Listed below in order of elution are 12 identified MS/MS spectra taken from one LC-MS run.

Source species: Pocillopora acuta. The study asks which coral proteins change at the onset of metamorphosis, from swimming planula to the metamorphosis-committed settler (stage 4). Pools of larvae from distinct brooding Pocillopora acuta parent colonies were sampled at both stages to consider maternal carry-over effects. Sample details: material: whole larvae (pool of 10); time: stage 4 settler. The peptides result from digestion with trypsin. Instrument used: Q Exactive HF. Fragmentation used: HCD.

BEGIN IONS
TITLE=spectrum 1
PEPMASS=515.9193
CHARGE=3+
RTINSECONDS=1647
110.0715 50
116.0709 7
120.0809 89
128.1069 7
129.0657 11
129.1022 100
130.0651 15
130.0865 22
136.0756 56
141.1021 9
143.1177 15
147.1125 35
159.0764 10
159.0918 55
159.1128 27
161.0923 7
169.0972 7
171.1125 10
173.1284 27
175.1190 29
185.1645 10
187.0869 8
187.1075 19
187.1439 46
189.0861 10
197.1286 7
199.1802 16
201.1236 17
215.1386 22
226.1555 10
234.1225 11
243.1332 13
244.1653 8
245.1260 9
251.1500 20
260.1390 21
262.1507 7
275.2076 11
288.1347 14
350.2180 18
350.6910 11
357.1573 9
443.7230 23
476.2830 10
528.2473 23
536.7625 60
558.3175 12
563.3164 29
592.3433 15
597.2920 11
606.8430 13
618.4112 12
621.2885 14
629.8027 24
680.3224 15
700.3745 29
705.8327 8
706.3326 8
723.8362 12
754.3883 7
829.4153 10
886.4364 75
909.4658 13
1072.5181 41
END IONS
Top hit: VSTWWGEHSTISR
ID confidence: 0.99
Matched intensity: 55%
Fragment annotation:
y1: 175.1190
y2: 262.1507
y4: 476.2830
y5: 563.3164
y6: 700.3745
y6++: 350.6910
y7: 829.4153
y8: 886.4364
y8++: 443.7230
y9: 1072.5181
y9++: 536.7625
y10++: 629.8027
y11++: 680.3224
y12++: 723.8362
b2: 187.1075
y2-NH3: 245.1260
y9-NH3++: 528.2473
y10-NH3++: 621.2885
b2-H2O: 169.0972
a2: 159.1128
internal ST-CO: 161.0923
internal IS-CO: 173.1284
internal TI-CO: 187.1439
internal ST: 189.0861
internal TI-H2O: 197.1286
internal IS: 201.1236
internal TI: 215.1386
internal TW-CO: 260.1390
internal TW: 288.1347
imm. H: 110.0715
imm. W: 159.0918

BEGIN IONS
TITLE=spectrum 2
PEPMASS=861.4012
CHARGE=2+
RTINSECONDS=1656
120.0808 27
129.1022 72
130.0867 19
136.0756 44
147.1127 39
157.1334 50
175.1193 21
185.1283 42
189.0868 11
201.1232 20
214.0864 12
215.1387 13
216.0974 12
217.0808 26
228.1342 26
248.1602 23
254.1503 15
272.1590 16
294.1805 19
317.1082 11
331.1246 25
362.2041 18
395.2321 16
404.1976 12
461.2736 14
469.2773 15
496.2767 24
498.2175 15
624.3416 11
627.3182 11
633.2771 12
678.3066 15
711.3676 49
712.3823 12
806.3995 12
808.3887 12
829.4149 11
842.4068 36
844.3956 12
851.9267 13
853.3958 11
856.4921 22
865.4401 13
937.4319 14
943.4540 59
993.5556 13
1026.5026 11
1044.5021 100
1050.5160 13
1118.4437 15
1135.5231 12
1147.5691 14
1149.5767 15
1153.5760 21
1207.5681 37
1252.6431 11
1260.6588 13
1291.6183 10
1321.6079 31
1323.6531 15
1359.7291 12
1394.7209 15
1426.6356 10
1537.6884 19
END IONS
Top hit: ALSENYTTMSQTTFK
ID confidence: 0.90
Matched intensity: 62%
Fragment annotation:
y1: 147.1127
y2: 294.1805
y3: 395.2321
y4: 496.2767
y5: 624.3416
y6: 711.3676
y7: 842.4068
y8: 943.4540
y9: 1044.5021
y10: 1207.5681
y11: 1321.6079
y13: 1537.6884
b2: 185.1283
b3: 272.1590
b6: 678.3066
y1-H2O: 129.1022
y1-NH3: 130.0867
b3-H2O: 254.1503
b5-NH3: 498.2175
a2: 157.1334
internal SE-CO: 189.0868
internal LS: 201.1232
internal SQ: 216.0974
internal SE: 217.0808
internal SEN: 331.1246
imm. F: 120.0808
imm. Y: 136.0756

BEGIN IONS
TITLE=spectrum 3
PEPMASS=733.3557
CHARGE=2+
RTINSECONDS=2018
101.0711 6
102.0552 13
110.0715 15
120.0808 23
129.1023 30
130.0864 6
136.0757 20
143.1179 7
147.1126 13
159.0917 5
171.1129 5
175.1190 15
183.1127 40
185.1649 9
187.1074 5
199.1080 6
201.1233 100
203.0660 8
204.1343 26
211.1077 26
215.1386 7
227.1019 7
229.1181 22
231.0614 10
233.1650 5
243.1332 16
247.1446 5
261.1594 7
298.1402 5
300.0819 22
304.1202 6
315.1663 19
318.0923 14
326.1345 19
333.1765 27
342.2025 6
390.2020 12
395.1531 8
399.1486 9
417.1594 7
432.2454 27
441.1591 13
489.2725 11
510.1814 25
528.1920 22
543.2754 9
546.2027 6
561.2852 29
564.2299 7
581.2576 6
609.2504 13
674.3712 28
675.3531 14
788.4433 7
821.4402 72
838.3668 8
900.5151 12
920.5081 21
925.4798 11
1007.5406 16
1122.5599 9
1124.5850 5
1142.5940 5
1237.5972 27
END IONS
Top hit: EVDDSVFIEVEGK
ID confidence: 0.99
Matched intensity: 73%
Fragment annotation:
y1: 147.1126
y2: 204.1343
y3: 333.1765
y4: 432.2454
y5: 561.2852
y6: 674.3712
y7: 821.4402
y8: 920.5081
y9: 1007.5406
y10: 1122.5599
y11: 1237.5972
b2: 229.1181
b5: 546.2027
y1-H2O: 129.1023
y1-NH3: 130.0864
y2-NH3: 187.1074
y3-H2O: 315.1663
y5-H2O: 543.2754
b2-H2O: 211.1077
b3-H2O: 326.1345
b4-H2O: 441.1591
b5-H2O: 528.1920
a1: 102.0552
a2: 201.1233
internal DS: 203.0660
internal IE-CO: 215.1386
internal DD: 231.0614
internal FI-CO: 233.1650
internal IE: 243.1332
internal VF: 247.1446
internal FI: 261.1594
internal DDS-H2O: 300.0819
internal DDS: 318.0923
internal IEV: 342.2025
internal FIE: 390.2020
internal VDDS: 417.1594
internal VFIE: 489.2725
imm. F: 120.0808

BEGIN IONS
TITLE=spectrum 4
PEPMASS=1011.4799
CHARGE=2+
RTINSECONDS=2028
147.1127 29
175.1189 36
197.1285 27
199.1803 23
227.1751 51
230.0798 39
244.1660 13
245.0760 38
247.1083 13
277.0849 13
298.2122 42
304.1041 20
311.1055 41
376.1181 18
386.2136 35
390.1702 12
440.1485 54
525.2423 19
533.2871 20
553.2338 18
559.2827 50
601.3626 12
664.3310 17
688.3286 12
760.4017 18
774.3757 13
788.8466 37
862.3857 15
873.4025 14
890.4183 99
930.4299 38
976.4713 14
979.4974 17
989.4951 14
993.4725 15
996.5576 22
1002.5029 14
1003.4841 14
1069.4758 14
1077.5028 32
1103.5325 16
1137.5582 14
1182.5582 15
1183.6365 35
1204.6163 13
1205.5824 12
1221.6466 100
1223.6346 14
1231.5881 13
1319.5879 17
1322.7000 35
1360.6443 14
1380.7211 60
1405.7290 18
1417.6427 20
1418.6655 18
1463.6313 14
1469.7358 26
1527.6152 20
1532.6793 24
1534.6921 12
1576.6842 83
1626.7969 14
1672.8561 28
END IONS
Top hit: YM(+15.99)EIM(+15.99)TPSSSYVQNLVK
ID confidence: 0.90
Matched intensity: 21%
Fragment annotation:
y1: 147.1127
y5: 601.3626
y11: 1221.6466
y12: 1322.7000
y13: 1469.7358
b2: 311.1055
b3: 440.1485
b4: 553.2338
y11-NH3: 1204.6163
y13-CH4SO: 1405.7290
b2-CH4SO: 247.1083

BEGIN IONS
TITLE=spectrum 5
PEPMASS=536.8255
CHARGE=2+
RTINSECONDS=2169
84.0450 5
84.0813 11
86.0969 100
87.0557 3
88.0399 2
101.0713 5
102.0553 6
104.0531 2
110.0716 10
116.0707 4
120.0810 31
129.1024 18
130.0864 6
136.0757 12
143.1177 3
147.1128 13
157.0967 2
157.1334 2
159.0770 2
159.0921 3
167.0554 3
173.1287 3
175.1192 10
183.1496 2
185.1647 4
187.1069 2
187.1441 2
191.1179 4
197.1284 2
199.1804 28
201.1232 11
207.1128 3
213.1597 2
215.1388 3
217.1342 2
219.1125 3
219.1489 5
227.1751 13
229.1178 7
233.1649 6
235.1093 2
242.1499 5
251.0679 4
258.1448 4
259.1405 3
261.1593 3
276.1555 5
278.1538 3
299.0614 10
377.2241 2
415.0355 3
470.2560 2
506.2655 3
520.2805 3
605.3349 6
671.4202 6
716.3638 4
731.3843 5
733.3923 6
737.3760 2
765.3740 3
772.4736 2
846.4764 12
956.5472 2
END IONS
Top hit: LLLQVEVMK
ID confidence: 0.99
Matched intensity: 58%
Fragment annotation:
y1: 147.1128
y2: 278.1538
y3: 377.2241
y4: 506.2655
y5: 605.3349
y6: 733.3923
y7: 846.4764
b2: 227.1751
y1-H2O: 129.1024
y1-NH3: 130.0864
y6-NH3: 716.3638
a2: 199.1804
internal VE-CO: 201.1232
internal VE: 229.1178
internal LQ: 242.1499
imm. E-H2O: 84.0450
imm. K-NH3: 84.0813
imm. L/I: 86.0969
imm. Q: 101.0713
imm. E: 102.0553
imm. M: 104.0531

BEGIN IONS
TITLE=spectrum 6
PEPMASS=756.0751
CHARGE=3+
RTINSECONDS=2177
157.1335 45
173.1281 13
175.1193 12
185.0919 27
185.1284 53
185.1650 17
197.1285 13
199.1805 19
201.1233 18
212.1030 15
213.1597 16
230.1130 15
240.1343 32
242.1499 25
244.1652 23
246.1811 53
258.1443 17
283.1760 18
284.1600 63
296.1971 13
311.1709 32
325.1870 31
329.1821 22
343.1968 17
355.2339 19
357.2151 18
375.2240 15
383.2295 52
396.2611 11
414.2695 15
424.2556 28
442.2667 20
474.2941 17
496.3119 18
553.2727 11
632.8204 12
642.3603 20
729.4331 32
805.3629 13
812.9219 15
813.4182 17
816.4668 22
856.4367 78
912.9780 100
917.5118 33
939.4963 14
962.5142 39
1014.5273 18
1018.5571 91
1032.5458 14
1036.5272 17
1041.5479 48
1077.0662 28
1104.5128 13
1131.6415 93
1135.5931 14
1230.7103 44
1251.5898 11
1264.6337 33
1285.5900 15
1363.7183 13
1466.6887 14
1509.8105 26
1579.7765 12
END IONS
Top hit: IAGTVLSDPELRPQWEVEVK
ID confidence: 0.99
Matched intensity: 52%
Fragment annotation:
y2: 246.1811
y3: 375.2240
y4: 474.2941
y8: 1014.5273
y10++: 642.3603
y12: 1509.8105
y13++: 812.9219
y14++: 856.4367
y15++: 912.9780
y16++: 962.5142
y18++: 1041.5479
y19++: 1077.0662
b2: 185.1284
b3: 242.1499
b4: 343.1968
b5: 442.2667
y3-H2O: 357.2151
y18-H2O++: 1032.5458
b4-H2O: 325.1870
b5-H2O: 424.2556
a2: 157.1335
a5: 414.2695
internal TV-CO: 173.1281
internal VL-CO: 185.1650
internal TV: 201.1233
internal AGT-H2O: 212.1030
internal VL: 213.1597
internal AGT: 230.1130
internal GTV-H2O: 240.1343
internal GTV: 258.1443
internal AGTV: 329.1821
y13++ isotope: 813.4182

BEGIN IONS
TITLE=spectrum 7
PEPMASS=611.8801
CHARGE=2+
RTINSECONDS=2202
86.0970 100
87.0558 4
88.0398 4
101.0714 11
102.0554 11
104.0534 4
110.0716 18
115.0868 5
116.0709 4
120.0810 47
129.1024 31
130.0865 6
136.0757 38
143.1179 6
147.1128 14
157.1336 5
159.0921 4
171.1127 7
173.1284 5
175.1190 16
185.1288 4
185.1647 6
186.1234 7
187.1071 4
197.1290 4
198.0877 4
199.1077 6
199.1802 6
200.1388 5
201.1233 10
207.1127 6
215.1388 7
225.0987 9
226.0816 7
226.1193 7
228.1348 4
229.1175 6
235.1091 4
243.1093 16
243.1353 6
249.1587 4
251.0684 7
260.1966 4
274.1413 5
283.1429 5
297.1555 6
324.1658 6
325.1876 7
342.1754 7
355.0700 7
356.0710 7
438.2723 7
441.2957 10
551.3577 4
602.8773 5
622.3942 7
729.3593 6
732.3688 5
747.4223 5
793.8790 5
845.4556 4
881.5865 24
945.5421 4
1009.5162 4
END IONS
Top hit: QNVPQVLIALK
ID confidence: 0.90
Matched intensity: 46%
Fragment annotation:
y1: 147.1128
y2: 260.1966
y8: 881.5865
y8++: 441.2957
b2: 243.1093
b3: 342.1754
y1-H2O: 129.1024
y1-NH3: 130.0865
b2-H2O: 225.0987
b2-NH3: 226.0816
b3-H2O: 324.1658
b9-H2O: 945.5421
a1: 101.0714
precursor-H2O++: 602.8773
internal VPQ: 325.1876
internal PQVL: 438.2723
internal PQVLI: 551.3577
internal PQVLIA: 622.3942
imm. L/I: 86.0970
imm. N: 87.0558

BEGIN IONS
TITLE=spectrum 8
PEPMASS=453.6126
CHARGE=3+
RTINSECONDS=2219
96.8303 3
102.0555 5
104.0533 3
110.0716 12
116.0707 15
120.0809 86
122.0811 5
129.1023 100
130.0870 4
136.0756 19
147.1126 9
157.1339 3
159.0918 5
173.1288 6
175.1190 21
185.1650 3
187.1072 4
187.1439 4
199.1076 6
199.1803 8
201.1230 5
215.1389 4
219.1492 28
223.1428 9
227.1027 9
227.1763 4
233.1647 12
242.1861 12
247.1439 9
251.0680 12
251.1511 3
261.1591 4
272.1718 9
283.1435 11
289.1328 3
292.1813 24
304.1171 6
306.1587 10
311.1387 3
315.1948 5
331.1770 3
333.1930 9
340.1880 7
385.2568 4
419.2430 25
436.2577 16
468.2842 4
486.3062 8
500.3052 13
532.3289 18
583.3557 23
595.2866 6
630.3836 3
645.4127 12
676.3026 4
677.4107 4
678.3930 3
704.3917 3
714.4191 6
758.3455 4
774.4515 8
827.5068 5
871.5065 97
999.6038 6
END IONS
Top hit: VFLKPEIIIMR
ID confidence: 0.99
Matched intensity: 56%
Fragment annotation:
y1: 175.1190
y2: 306.1587
y3: 419.2430
y4: 532.3289
y5: 645.4127
y6: 774.4515
y7: 871.5065
y7++: 436.2577
y8: 999.6038
y8++: 500.3052
y10++: 630.3836
b2: 247.1439
b6: 714.4191
b7: 827.5068
y2-NH3: 289.1328
a2: 219.1492
internal PE-CO: 199.1076
internal II-CO: 199.1803
internal PE: 227.1027
internal II: 227.1763
internal FL-CO: 233.1647
internal LK: 242.1861
internal FL: 261.1591
internal PEI: 340.1880
internal LKPE: 468.2842
internal FLKP: 486.3062
imm. E: 102.0555
imm. M: 104.0533
imm. F: 120.0809

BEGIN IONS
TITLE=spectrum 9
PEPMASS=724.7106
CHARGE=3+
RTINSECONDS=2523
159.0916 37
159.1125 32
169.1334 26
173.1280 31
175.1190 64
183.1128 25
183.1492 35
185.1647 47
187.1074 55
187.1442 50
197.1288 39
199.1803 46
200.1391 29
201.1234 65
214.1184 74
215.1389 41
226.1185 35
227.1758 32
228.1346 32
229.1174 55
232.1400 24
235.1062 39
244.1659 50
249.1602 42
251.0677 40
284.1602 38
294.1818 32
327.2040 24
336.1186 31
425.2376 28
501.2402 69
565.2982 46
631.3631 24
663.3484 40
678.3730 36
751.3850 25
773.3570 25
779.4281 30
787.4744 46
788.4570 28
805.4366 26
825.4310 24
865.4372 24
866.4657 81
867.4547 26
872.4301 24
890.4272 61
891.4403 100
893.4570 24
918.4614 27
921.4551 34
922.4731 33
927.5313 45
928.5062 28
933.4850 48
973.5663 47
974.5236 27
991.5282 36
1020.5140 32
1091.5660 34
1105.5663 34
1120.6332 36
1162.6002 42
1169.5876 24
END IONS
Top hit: STLLNAIQFGVYNHIPGDGR
ID confidence: 0.90
Matched intensity: 10%
Fragment annotation:
y1: 175.1190
y2: 232.1400
y5: 501.2402
y7: 751.3850
y8: 865.4372
b3-H2O: 284.1602

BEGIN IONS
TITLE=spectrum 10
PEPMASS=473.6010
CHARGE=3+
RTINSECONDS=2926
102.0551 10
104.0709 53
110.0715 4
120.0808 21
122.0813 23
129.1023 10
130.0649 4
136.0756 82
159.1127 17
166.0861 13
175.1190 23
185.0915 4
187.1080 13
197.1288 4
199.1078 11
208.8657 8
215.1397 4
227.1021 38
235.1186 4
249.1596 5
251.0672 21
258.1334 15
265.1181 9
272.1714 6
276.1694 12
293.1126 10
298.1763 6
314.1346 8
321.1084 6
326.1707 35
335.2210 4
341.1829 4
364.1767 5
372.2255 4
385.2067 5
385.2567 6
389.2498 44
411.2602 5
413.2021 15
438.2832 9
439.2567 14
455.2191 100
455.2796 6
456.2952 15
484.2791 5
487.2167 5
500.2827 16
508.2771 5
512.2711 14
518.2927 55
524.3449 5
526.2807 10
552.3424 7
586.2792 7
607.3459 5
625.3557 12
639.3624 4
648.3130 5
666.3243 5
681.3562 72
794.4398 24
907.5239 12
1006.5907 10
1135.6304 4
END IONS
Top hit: VSPEVLLYELTR
ID confidence: 0.99
Matched intensity: 60%
Fragment annotation:
y1: 175.1190
y2: 276.1694
y3: 389.2498
y4: 518.2927
y5: 681.3562
y5++: 341.1829
y6: 794.4398
y7: 907.5239
y8: 1006.5907
y9: 1135.6304
b2: 187.1080
b4: 413.2021
b5: 512.2711
b6: 625.3557
y3-NH3: 372.2255
y4-H2O: 500.2827
b6-H2O: 607.3459
a2: 159.1127
a4: 385.2067
a5: 484.2791
internal SP: 185.0915
internal LT-H2O: 197.1288
internal PE-CO: 199.1078
internal LT: 215.1397
internal PE: 227.1021
internal YE-CO: 265.1181
internal YE: 293.1126
internal SPE: 314.1346
internal PEV: 326.1707
internal PEVL: 439.2567
internal PEVLL: 552.3424
imm. E: 102.0551
imm. Y: 136.0756

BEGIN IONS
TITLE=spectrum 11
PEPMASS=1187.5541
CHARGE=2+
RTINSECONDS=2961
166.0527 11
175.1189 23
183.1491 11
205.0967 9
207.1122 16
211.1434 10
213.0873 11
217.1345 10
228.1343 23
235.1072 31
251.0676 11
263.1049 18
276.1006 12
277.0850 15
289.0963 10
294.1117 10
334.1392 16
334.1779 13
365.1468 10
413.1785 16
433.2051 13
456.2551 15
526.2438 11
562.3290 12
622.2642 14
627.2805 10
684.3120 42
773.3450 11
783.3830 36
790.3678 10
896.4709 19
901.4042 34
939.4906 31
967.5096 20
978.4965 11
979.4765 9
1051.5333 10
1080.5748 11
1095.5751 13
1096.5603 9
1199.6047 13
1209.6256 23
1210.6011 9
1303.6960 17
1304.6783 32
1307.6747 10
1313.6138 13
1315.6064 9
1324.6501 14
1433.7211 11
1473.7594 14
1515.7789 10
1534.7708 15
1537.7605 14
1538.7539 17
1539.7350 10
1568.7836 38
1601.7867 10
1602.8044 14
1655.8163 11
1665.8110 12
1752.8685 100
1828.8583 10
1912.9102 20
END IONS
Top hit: AYVQC(+57.02)PSPFDELAIVGTMYGR
ID confidence: 0.90
Matched intensity: 47%
Fragment annotation:
y1: 175.1189
y4: 526.2438
y5: 627.2805
y6: 684.3120
y7: 783.3830
y8: 896.4709
y9: 967.5096
y10: 1080.5748
y11: 1209.6256
y12: 1324.6501
y14: 1568.7836
y15: 1655.8163
y16: 1752.8685
y17: 1912.9102
b2: 235.1072
b3: 334.1779
b5: 622.2642
a2: 207.1122
internal VQ: 228.1343
internal FD: 263.1049
internal QC(+57.02): 289.0963

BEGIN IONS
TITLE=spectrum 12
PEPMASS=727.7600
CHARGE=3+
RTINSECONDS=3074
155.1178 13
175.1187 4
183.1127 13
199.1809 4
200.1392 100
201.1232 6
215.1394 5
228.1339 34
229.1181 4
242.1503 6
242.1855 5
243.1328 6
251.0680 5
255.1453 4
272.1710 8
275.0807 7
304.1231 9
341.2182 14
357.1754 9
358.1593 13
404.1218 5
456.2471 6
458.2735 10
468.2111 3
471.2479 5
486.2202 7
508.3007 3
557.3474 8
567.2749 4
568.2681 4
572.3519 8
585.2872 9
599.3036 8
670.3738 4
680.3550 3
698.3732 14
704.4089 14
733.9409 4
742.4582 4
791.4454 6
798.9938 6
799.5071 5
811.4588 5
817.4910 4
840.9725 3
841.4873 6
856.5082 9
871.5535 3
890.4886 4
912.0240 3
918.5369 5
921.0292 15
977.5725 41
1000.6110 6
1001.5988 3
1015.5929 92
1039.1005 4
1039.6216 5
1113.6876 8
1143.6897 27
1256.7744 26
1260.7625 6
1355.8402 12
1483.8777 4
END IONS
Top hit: NILEDLQVLKPTIFVSVPR
ID confidence: 0.99
Matched intensity: 79%
Fragment annotation:
y1: 175.1187
y2: 272.1710
y4: 458.2735
y6: 704.4089
y7: 817.4910
y8: 918.5369
y9: 1015.5929
y9++: 508.3007
y10: 1143.6897
y10++: 572.3519
y11: 1256.7744
y12: 1355.8402
y13++: 742.4582
y14++: 798.9938
y15++: 856.5082
y16++: 921.0292
y17++: 977.5725
b2: 228.1339
b3: 341.2182
b5: 585.2872
b6: 698.3732
y2-NH3: 255.1453
y13-NH3++: 733.9409
y16-H2O++: 912.0240
b5-H2O: 567.2749
b6-H2O: 680.3550
a2: 200.1392
a6: 670.3738
internal DL-CO: 201.1232
internal TI: 215.1394
internal DL: 229.1181
internal LQ: 242.1503
internal LK: 242.1855
internal LE: 243.1328
internal DLQ: 357.1754
internal LED: 358.1593
internal DLQV: 456.2471
internal ILED: 471.2479
internal EDLQ: 486.2202